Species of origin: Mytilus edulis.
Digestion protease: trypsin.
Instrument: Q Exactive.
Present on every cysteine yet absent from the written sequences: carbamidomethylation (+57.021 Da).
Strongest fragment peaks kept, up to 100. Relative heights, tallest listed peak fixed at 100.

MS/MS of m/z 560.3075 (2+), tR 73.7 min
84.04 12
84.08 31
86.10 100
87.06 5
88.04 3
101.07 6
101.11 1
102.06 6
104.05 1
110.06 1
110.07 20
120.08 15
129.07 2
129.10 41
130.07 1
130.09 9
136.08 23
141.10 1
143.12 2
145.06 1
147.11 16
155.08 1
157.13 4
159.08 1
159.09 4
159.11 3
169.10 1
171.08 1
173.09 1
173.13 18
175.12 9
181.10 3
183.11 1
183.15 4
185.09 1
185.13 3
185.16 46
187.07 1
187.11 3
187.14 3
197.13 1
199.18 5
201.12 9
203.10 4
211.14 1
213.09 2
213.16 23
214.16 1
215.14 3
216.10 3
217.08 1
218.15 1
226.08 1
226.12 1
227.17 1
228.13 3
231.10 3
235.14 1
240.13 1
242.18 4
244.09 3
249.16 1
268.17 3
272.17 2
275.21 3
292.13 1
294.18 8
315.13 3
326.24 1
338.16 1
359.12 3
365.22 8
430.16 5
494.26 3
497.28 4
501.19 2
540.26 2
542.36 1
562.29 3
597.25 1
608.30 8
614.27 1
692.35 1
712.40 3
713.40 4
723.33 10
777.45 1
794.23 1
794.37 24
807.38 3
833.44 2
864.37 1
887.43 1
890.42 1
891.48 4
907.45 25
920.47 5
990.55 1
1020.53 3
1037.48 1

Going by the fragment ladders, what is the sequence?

Precursor neutral mass is 1118.600 Da (m/z 560.3075, charge state 2+).

Take water plus a proton (19.018) as the start and read the y series from the C-terminus:
y1 147.11: +128.09 = K
y2 294.18: +147.07 = F
y3 365.22: +71.04 = A
y4 494.26: +129.04 = E
y5 608.30: +114.04 = N
y6 723.33: +115.03 = D
y7 794.37: +71.04 = A
y8 907.45: +113.08 = L/I
y9 1020.53: +113.08 = L/I
From: last y ion; to: whole peptide (MH+); difference: 99.08 = V

b series, reading in from the N-terminus, initial value a proton (1.007):
b2 213.16: +212.15 = a gap, perhaps L/I + V
b3 326.24: +113.08 = L/I

Result: VLLADNEAFK, 1118.597 Da (calculated). The steps do not tell L from I, so the letters chosen there are not shown by the ladders.

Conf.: near certain, 99%
Fragment annotation:
m/z 84.04: immonium E-H2O
m/z 84.08: immonium K-NH3
m/z 86.10: immonium L/I
m/z 87.06: immonium N
m/z 88.04: immonium D
m/z 101.11: immonium K
m/z 102.06: immonium E
m/z 120.08: immonium F
m/z 129.10: y(1)-H2O
m/z 130.09: y(1)-NH3
m/z 147.11: y(1)
m/z 157.13: internal-LA-CO
m/z 159.08: internal-AD-CO
m/z 185.13: internal-LA
m/z 185.16: a(2)
m/z 187.07: internal-AD
m/z 199.18: internal-LL-CO
m/z 213.16: b(2)
m/z 216.10: internal-NE-CO
m/z 226.08: internal-NE-H2O
m/z 227.17: internal-LL
m/z 244.09: internal-NE
m/z 294.18: y(2)
m/z 315.13: internal-NEA
m/z 326.24: b(3)
m/z 359.12: internal-DNE
m/z 365.22: y(3)
m/z 430.16: internal-ADNE
m/z 494.26: y(4)
m/z 608.30: y(5)
m/z 723.33: y(6)
m/z 794.37: y(7)
m/z 890.42: y(8)-NH3
m/z 907.45: y(8)
m/z 1020.53: y(9)